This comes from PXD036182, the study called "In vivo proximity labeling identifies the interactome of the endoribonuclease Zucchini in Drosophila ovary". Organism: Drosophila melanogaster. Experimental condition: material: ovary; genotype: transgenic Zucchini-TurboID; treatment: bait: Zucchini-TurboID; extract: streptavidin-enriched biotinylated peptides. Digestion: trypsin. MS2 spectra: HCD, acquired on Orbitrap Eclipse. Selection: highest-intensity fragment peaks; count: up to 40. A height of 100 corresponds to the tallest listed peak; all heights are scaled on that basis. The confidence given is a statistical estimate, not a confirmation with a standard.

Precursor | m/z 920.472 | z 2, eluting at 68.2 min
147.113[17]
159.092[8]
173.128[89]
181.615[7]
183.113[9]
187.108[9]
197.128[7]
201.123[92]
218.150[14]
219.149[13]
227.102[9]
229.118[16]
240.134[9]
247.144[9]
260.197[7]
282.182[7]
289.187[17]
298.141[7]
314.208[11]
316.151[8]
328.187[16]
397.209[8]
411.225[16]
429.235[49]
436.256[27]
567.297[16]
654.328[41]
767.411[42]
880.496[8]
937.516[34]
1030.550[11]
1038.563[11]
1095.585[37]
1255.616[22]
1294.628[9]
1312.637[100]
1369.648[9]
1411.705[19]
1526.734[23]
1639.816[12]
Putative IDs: {"TVLDVGC(cam)GTGILSMFAAK": 0.99}
Molecular formula: C80H134N20O25S2
Theoretical neutral mass: 1838.9270 Da
Matched intensity: 85%
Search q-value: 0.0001
Residues whose order the peaks leave open: T1-V2
Assignments: 147.113: y1, 173.128: a2, 183.113: b2-18, 201.123: b2, 218.150: y2, 229.118: int. LD, 289.187: y3, 314.208: b3, 328.187: int. VLD, 411.225: b4-18, 429.235: b4, 436.256: y4, 567.297: y5, 654.328: y6, 767.411: y7, 880.496: y8, 937.516: y9, 1038.563: y10, 1095.585: y11, 1255.616: y12, 1294.628: y13-18, 1312.637: y13, 1411.705: y14, 1526.734: y15, 1639.816: y16